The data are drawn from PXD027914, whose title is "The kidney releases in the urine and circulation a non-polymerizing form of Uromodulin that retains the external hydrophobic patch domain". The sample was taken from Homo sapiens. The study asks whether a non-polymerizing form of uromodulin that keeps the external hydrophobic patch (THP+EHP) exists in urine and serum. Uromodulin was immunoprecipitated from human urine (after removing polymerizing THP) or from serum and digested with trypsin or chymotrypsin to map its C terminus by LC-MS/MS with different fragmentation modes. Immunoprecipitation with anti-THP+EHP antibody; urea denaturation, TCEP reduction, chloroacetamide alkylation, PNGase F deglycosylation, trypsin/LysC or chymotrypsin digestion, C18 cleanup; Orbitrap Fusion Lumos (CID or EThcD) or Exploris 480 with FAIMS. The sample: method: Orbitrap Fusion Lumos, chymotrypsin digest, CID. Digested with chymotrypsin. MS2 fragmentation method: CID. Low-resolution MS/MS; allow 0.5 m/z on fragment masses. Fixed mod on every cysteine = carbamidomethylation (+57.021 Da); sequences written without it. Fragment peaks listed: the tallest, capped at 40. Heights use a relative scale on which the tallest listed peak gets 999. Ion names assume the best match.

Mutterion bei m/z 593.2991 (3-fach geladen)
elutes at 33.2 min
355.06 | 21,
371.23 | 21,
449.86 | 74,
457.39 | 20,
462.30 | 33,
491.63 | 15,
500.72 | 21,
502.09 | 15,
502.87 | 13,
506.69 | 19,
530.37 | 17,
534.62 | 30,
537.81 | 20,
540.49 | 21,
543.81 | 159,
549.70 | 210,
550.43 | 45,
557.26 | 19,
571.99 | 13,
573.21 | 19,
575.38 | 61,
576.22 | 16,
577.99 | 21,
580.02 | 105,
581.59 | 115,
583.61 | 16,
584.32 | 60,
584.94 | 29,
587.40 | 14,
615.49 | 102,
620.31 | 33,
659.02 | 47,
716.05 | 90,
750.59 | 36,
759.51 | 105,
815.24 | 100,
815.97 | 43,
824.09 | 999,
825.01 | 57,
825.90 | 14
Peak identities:
mz,ion
462.30,y4
620.31,y6 +AS
575.38,b5
580.02,b10^2
615.49,b11^2 +A
659.02,b12^2 +S
716.05,b13^2 +N
759.51,b14^2 +S
824.09,b15^2 +E
815.24,b15-H2O^2
576.22,b5+i
Putative IDs: {"SKTEELNKEVASNSEL": "very high"}
Mods: none; Elemental formula: C73H124N20O31; Theoretical neutral mass: 1776.8741 Da; Matched intensity: 59%; Cleavages seen: 7 of 15; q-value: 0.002; Protein match: Keratin, type I cytoskeletal 16 (KRT16, P08779); Residues: 310-325; Organism: Homo sapiens